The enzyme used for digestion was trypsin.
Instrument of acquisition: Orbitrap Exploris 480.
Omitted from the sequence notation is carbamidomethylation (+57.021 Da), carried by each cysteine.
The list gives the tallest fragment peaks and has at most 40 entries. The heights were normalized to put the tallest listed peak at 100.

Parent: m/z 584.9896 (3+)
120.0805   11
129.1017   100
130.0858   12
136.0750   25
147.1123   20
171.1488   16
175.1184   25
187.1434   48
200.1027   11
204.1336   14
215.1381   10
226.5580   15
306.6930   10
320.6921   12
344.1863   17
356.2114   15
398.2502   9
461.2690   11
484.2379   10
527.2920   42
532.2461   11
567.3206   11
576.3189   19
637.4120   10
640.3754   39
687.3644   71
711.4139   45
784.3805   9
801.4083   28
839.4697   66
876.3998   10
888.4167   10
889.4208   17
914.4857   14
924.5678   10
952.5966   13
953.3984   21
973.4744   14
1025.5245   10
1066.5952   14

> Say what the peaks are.
129.1017 = y1-H2O, 687.3644 = y6, 839.4697 = b7, 711.4139 = b6, 527.2920 = b4, 640.3754 = b5, 801.4083 = y7, 147.1123 = y1, 344.1863 = y6++, 356.2114 = b6++, 1066.5952 = b9, 914.4857 = y8, 204.1336 = y2, 130.0858 = y1-NH3, 320.6921 = b5++, 461.2690 = y4, 200.1027 = internal AQ, 484.2379 = internal PEKE, 1025.5245 = y9-NH3, 784.3805 = y7-NH3, 398.2502 = b3

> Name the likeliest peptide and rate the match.
RIQEIAQLNPEKEGK [almost certain]

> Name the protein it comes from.
ABC-type multidrug transport system, ATPase and permease component (Ferpe_1073, H9UCD6), residues 307 to 321.

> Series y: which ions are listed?
y1, y2, y4, y6, y7 and y8.

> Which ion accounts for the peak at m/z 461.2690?
m/z 461.2690 = y4; the last 4 residues (KEGK), charge 1+.